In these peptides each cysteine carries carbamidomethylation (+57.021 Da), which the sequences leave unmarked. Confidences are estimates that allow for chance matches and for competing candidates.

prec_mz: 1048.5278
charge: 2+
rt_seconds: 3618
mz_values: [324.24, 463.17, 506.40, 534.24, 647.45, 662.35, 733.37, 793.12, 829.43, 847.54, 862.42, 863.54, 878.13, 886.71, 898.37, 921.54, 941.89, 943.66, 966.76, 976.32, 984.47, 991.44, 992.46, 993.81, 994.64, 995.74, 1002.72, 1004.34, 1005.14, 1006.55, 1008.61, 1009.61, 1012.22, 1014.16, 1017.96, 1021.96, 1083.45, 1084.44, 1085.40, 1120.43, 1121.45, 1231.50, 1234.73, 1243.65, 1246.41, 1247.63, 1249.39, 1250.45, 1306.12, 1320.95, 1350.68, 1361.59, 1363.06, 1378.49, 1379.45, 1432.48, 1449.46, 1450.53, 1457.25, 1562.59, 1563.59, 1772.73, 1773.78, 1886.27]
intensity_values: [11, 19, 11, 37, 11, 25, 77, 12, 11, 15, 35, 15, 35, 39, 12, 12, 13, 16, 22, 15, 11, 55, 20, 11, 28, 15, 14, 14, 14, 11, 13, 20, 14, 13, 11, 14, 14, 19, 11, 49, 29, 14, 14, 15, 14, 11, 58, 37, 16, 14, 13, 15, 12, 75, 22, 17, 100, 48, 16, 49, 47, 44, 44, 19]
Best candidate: LPLPILAEEEEEAQANSSR
How sure: 0.99
PTMs: none
Chemical formula: C89H146N24O34
Calculated mass: 2095.0433 Da
Error: -1.1 ppm
Share of listed intensity explained: 68%
Cleavages seen: 12 of 18
Protein match: Protein kinase (TCDM_00860, V5BAT3)
Protein positions: 153-171
Protein's organism: Trypanosoma cruzi
Peak assignments:
- b3, 324.24
- y4, 463.17
- a5, 506.40
- y5 or b5, 534.24
- b6, 647.45
- y6, 662.35
- y7, 733.37
- b8-H2O, 829.43
- b8, 847.54
- y8, 862.42
- y8 isotope, 863.54
- y16^2+, 886.71
- y17^2+, 943.66
- b9, 976.32
- y9, 991.44
- y9 isotope, 992.46
- y10, 1120.43
- y10 isotope, 1121.45
- y11-H2O, 1231.50
- b11, 1234.73
- y11, 1249.39
- y11 isotope, 1250.45
- y12, 1378.49
- y12 isotope, 1379.45
- y13-NH3, 1432.48
- y13, 1449.46
- y13 isotope, 1450.53
- y14, 1562.59
- y14 isotope, 1563.59
- y16, 1772.73
- y16 isotope, 1773.78

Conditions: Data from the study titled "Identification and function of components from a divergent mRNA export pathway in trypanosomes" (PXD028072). Origin (species): Trypanosoma cruzi Dm28c. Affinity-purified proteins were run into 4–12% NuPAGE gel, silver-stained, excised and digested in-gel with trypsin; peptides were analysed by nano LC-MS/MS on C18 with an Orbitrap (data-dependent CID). The sample was digested using trypsin. Data acquired on LTQ Orbitrap XL ETD. Fragment masses are of low resolution, good to about 0.5 m/z.